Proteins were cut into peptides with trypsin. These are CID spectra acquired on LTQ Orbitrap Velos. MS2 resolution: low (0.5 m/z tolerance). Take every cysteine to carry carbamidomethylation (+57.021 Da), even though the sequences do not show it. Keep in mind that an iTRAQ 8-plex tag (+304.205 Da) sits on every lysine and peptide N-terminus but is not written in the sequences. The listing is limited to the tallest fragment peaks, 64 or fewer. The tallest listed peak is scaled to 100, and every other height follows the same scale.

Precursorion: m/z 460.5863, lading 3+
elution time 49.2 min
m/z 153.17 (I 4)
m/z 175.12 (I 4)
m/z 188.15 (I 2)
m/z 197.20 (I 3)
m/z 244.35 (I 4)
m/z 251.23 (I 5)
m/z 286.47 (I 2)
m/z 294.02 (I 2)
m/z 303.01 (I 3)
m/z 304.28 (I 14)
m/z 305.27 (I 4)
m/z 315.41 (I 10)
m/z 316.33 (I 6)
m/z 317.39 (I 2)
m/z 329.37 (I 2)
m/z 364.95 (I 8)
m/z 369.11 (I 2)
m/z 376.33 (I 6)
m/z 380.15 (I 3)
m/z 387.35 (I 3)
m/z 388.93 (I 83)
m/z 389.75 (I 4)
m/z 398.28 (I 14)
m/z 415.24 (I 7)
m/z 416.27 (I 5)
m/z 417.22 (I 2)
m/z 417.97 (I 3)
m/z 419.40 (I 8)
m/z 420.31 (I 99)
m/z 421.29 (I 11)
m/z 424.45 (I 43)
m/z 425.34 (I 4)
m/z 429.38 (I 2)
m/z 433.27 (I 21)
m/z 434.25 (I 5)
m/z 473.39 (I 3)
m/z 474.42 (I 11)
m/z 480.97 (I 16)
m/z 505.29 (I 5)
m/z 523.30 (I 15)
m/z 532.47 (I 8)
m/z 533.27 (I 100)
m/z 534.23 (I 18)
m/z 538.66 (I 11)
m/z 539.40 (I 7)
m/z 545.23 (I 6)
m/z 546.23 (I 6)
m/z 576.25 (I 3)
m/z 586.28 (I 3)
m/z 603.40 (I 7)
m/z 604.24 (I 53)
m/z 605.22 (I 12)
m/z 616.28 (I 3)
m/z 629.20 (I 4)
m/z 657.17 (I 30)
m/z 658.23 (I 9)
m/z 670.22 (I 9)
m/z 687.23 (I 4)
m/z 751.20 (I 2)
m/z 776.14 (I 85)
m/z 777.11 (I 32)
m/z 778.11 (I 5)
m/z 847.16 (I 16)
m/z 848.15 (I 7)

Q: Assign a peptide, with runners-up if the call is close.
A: DLAFT(-h2o)LEER
Certainty: 0.90
Lower-ranked matches: -

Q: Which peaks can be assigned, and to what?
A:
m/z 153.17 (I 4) none
m/z 175.12 (I 4) y(1)
m/z 188.15 (I 2) none
m/z 197.20 (I 3) none
m/z 244.35 (I 4) none
m/z 251.23 (I 5) none
m/z 286.47 (I 2) none
m/z 294.02 (I 2) none
m/z 303.01 (I 3) none
m/z 304.28 (I 14) y(2)
m/z 305.27 (I 4) none
m/z 315.41 (I 10) y(5)²⁺
m/z 316.33 (I 6) none
m/z 317.39 (I 2) none
m/z 329.37 (I 2) none
m/z 364.95 (I 8) none
m/z 369.11 (I 2) none
m/z 376.33 (I 6) none
m/z 380.15 (I 3) none
m/z 387.35 (I 3) none
m/z 388.93 (I 83) y(6)²⁺
m/z 389.75 (I 4) none
m/z 398.28 (I 14) none
m/z 415.24 (I 7) none
m/z 416.27 (I 5) none
m/z 417.22 (I 2) none
m/z 417.97 (I 3) none
m/z 419.40 (I 8) none
m/z 420.31 (I 99) b(1)
m/z 421.29 (I 11) b(1) 13C
m/z 424.45 (I 43) y(7)²⁺
m/z 425.34 (I 4) none
m/z 429.38 (I 2) none
m/z 433.27 (I 21) y(3)
m/z 434.25 (I 5) y(3) 13C
m/z 473.39 (I 3) none
m/z 474.42 (I 11) b(6)²⁺
m/z 480.97 (I 16) y(8)²⁺
m/z 505.29 (I 5) a(2)
m/z 523.30 (I 15) none
m/z 532.47 (I 8) none
m/z 533.27 (I 100) b(2)
m/z 534.23 (I 18) b(2) 13C
m/z 538.66 (I 11) b(7)²⁺
m/z 539.40 (I 7) none
m/z 545.23 (I 6) none
m/z 546.23 (I 6) y(4)
m/z 576.25 (I 3) a(3)
m/z 586.28 (I 3) b(3)-H2O
m/z 603.40 (I 7) b(8)²⁺
m/z 604.24 (I 53) b(3)
m/z 605.22 (I 12) b(3) 13C
m/z 616.28 (I 3) none
m/z 629.20 (I 4) y(5)
m/z 657.17 (I 30) none
m/z 658.23 (I 9) none
m/z 670.22 (I 9) none
m/z 687.23 (I 4) none
m/z 751.20 (I 2) none
m/z 776.14 (I 85) y(6)
m/z 777.11 (I 32) y(6) 13C
m/z 778.11 (I 5) none
m/z 847.16 (I 16) y(7)
m/z 848.15 (I 7) y(7) 13C

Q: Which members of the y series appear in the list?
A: y1, y2, y3, y4, y5, y6, y7 and y8.

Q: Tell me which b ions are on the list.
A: b1, b2, b3, b6, b7 and b8.

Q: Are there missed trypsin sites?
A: No, none.

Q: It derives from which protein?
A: NADP-dependent malic enzyme (Me1, P13697, Rattus norvegicus), residues 27 to 35.